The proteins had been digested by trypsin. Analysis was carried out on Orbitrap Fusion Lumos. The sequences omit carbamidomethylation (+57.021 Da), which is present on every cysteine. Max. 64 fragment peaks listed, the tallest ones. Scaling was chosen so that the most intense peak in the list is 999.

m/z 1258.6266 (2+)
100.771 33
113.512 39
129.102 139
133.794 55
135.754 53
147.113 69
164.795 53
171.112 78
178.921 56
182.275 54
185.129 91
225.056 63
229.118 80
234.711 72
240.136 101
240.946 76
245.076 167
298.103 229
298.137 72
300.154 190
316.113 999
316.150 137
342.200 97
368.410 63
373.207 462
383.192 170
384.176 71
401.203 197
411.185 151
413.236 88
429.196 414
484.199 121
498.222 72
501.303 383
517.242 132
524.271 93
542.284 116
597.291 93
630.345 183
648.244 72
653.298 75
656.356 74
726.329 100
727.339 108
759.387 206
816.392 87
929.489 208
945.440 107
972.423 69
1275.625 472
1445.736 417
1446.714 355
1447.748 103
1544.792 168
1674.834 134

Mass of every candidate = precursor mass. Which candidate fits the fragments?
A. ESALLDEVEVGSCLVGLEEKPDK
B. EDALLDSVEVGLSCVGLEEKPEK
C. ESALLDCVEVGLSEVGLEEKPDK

B - EDALLDSVEVGLSCVGLEEKPEK. Count of matched b and y ions: 2 for A, 13 for B and 2 for C.

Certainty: secure
Matched peaks: 147.113: y1, 373.207: y3, 501.303: y4, 630.345: y5, 759.387: y6, 929.489: y8, 1275.625: y11, 1445.736: y13, 1544.792: y14, 245.076: b2, 316.113: b3, 429.196: b4, 542.284: b5, 129.102: y1-H2O, 298.103: b3-H2O, 411.185: b4-H2O, 524.271: b5-H2O, 726.329: b7-H2O, 401.203: a4, 171.112: int(GL), 185.129: int(AL), 229.118: int(LD), 298.137: int(LDS-H2O), 300.154: int(DAL), 316.150: int(LDS), 342.200: int(LLD), 413.236: int(DALL)